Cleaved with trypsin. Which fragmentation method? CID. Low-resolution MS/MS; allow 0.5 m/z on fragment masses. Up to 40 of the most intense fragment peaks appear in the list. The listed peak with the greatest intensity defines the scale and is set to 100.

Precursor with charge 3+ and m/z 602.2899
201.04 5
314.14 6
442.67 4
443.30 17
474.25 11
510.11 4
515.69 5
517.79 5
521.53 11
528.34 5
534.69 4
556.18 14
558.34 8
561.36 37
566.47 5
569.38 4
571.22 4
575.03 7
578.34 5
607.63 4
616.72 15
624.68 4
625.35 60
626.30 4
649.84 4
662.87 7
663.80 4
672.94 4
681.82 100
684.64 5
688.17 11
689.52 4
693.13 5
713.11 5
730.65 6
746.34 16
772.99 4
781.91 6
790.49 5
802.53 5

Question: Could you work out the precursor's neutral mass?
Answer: 1803.848 Da, i.e. (m/z − 1.00728) × 3.

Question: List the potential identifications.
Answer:
* (-17.03)-QMAEIQSTAGVKPSC(+57.02)SK - 0.99

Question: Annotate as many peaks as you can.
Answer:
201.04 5 ?
314.14 6 b3
442.67 4 ?
443.30 17 b4
474.25 11 ?
510.11 4 ?
515.69 5 ?
517.79 5 y10++
521.53 11 ?
528.34 5 ?
534.69 4 ?
556.18 14 b5
558.34 8 ?
561.36 37 y11++
566.47 5 ?
569.38 4 ?
571.22 4 ?
575.03 7 ?
578.34 5 y5
607.63 4 ?
616.72 15 y12-H2O++ or y12-NH3++
624.68 4 ?
625.35 60 y12++
626.30 4 ?
649.84 4 ?
662.87 7 b13++
663.80 4 ?
672.94 4 ?
681.82 100 y13++
684.64 5 ?
688.17 11 ?
689.52 4 ?
693.13 5 ?
713.11 5 ?
730.65 6 ?
746.34 16 y14++
772.99 4 ?
781.91 6 ?
790.49 5 ?
802.53 5 ?

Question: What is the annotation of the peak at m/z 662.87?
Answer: The identity of the m/z 662.87 peak is b13++: the first 13 residues (QMAEIQSTAGVKP), charge 2+.

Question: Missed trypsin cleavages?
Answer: Missed cleavages: none.

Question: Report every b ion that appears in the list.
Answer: b3, b4, b5 and b13.

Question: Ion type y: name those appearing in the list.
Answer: y5, y10, y11, y12, y13 and y14.